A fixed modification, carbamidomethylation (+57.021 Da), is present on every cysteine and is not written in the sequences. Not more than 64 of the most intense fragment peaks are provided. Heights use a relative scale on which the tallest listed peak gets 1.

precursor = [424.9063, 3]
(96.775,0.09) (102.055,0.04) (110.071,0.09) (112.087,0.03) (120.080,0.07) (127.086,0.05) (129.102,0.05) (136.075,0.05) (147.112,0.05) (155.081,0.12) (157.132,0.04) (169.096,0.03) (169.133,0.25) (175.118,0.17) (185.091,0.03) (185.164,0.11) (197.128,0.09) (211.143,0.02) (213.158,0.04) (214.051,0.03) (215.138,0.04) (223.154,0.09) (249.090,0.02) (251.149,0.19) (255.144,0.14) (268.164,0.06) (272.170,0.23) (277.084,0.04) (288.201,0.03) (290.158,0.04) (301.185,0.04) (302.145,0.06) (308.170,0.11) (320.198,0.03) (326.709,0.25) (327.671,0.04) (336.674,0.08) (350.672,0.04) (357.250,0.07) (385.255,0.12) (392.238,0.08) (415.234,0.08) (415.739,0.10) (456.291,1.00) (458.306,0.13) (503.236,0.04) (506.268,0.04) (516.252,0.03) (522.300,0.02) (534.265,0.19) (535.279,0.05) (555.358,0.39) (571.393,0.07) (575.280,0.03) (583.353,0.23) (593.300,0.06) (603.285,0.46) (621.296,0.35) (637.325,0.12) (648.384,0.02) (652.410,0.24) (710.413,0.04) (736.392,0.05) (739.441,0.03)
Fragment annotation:
| m/z | ion |
|---|---|
| 175.118 | y1 +R |
| 272.170 | y2 +P |
| 385.255 | y3 +I |
| 456.291 | y4 +A |
| 555.358 | y5 +V |
| 652.410 | y6 +P |
| 326.709 | y6²⁺ |
| 739.441 | y7 +S |
| 251.149 | b2 +HL |
| 308.170 | b3 +G |
| 534.265 | b5 +PE |
| 621.296 | b6 +S |
| 255.144 | y2-NH3 |
| 290.158 | b3-H2O |
| 516.252 | b5-H2O |
| 603.285 | b6-H2O |
| 302.145 | b6-H2O²⁺ |
| 350.672 | b7-H2O²⁺ |
| 223.154 | a2 |
| 506.268 | a5 |
| 593.300 | a6 |
| 127.086 | int. GP-CO |
| 155.081 | int. GP |
| 169.133 | int. PV-CO |
| 185.091 | int. SP |
| 197.128 | int. PV |
| 211.143 | int. IP |
| 268.164 | int. LGP |
| 102.055 | immonium E |
| 110.071 | immonium H |
| 112.087 | immonium R-NH3 |
Sequence: HLGPESPVAIPR (99%)
Modified residues: none
Formula: C57H93N17O16
Mass error: -1.2 ppm
Bond coverage: 9 of 11
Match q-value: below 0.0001
Precursor neutral mass: 1271.697 Da
Stretches of unproven order: H1-L2, P4-E5

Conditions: Sample details: organism: Synechococcus; treatment: cyanophage infection. Cleaved with trypsin. Fragmentation was carried out by HCD, with Q Exactive as the instrument.